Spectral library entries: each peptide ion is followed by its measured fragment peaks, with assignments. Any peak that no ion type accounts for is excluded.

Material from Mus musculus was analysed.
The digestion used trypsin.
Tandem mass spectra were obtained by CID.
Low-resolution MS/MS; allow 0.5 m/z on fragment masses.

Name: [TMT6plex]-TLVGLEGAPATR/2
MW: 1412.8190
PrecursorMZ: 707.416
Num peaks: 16
331.21 17 b1
416.30 8 a2
444.30 48 b2 or y4
515.28 8 y5
543.31 53 b3
572.30 78 y6
600.31 21 b4
685.37 45 a5
698.36 79 precursor-H2O²⁺
701.20 40 y7
814.47 12 y8
842.48 58 b6
871.34 75 y9
970.57 100 y10 or b8
1083.49 29 y11
1239.76 8 b11
How sure: 99%

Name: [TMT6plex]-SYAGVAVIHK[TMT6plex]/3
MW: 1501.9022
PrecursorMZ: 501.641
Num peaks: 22
257.21 44 y2²⁺
313.73 32 y3²⁺
354.34 12 b5²⁺
363.27 12 y4²⁺
376.23 63 y1
377.25 4 y1 iso1
389.74 47 b6²⁺
398.76 9 y5²⁺
439.27 32 b7²⁺
513.19 100 y2
514.18 13 y2 iso1
564.37 43 b9²⁺
608.17 8 b4
626.22 31 y3
627.18 9 y3 iso1
707.16 12 b5
708.19 4 b5 iso1
778.20 47 b6
779.30 10 b6 iso1
877.31 43 b7
878.36 7 b7 iso1
990.38 24 b8
How sure: 99%